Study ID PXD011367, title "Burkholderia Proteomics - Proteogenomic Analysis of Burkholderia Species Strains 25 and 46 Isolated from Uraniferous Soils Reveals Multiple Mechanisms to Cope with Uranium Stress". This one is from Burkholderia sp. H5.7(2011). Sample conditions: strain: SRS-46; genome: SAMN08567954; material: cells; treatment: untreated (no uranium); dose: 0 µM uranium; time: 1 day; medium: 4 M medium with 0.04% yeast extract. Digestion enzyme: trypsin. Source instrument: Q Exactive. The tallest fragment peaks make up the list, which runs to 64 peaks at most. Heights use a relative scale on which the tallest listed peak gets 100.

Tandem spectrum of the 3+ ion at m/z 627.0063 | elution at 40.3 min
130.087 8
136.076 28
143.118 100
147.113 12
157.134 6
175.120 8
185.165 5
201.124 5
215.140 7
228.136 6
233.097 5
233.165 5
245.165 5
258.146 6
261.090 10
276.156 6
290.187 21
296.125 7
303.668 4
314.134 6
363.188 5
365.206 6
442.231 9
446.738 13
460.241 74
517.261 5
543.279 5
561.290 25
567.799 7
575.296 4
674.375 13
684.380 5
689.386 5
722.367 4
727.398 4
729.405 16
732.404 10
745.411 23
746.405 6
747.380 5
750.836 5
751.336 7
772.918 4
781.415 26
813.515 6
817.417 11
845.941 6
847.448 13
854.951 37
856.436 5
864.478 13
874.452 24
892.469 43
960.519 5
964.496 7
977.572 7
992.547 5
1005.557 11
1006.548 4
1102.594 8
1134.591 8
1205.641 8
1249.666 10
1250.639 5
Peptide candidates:
- [Carbamidomethyl]-IFSRPAYIEALTPSEK (likely)
Fragment ions: 130.087 (y1-NH3), 136.076 (Imm-Y), 143.118 (a1), 147.113 (y1), 215.140 (internal LT), 258.146 (y2-H2O), 276.156 (y2), 290.187 (a2), 296.125 (internal PSE-H2O), 314.134 (internal PSE), 363.188 (y3), 365.206 (b6^2+), 442.231 (y4-H2O), 446.738 (b7^2+), 460.241 (y4), 543.279 (y5-H2O), 561.290 (y5), 567.799 (b9^2+), 674.375 (y6), 727.398 (y7-H2O), 729.405 (b6), 745.411 (y7), 781.415 (y14^2+), 845.941 (y15-H2O^2+), 854.951 (y15^2+), 856.436 (y8-H2O), 864.478 (a7), 874.452 (y8), 892.469 (b7), 1005.557 (b8), 1134.591 (b9), 1205.641 (b10)